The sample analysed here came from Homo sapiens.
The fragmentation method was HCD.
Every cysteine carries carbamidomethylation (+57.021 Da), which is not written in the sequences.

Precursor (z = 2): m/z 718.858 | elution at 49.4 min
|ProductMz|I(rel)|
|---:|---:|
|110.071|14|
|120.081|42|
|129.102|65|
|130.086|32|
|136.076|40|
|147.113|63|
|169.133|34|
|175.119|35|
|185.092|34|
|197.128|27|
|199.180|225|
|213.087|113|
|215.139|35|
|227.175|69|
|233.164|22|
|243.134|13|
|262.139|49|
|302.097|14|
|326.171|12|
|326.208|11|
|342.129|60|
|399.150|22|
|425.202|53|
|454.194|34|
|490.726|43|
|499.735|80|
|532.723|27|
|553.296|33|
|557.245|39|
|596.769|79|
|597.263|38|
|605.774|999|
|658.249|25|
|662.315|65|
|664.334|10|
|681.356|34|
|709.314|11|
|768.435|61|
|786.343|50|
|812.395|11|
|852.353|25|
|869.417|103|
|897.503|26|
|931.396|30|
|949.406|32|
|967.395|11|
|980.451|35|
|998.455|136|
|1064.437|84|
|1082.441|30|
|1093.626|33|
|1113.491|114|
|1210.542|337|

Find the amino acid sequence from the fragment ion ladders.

The uncharged mass of the precursor at m/z 718.858 (2+) is 1435.701 Da.

With water plus a proton (19.018) as the starting point, the y ladder from the C-terminus reads:
y1 147.113: +128.095 = K
y2 262.139: +115.026 = D
y3 425.202: +163.063 = Y
y4 553.296: +128.094 = K
y5 681.356: +128.060 = Q
y6 812.395: +131.039 = M
y7 869.417: +57.022 = G
y8 998.455: +129.038 = E
y9 1113.491: +115.036 = D
y10 1210.542: +97.051 = P
Beyond the last y ion, up to the whole peptide (MH+): 226.17 = maybe L/I + L/I

From these steps alone: [226.17]PDEGMQKYDK.

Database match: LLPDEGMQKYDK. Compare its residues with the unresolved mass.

LL accounts for the 226.17 gap (calc. 226.168).
Total: 1435.702 Da calculated, 1435.701 Da from the precursor.

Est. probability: 99%
Peak identities: 129.102 (y1-H2O); 130.086 (y1-NH3); 136.076 (Imm-Y); 147.113 (y1); 185.092 (int. PD-CO); 199.180 (a2); 213.087 (int. PD); 227.175 (b2); 262.139 (y2); 302.097 (int. DEG); 326.171 (int. LPD); 342.129 (int. PDE); 399.150 (int. PDEG); 425.202 (y3); 490.726 (y8-H2O^2); 499.735 (y8^2); 553.296 (y4); 557.245 (y9^2); 596.769 (y10-H2O^2); 597.263 (y10-NH3^2); 605.774 (y10^2); 658.249 (int. PDEGMQ); 662.315 (y11^2); 664.334 (y5-NH3); 681.356 (y5); 812.395 (y6); 869.417 (y7); 980.451 (y8-H2O); 998.455 (y8); 1113.491 (y9); 1210.542 (y10)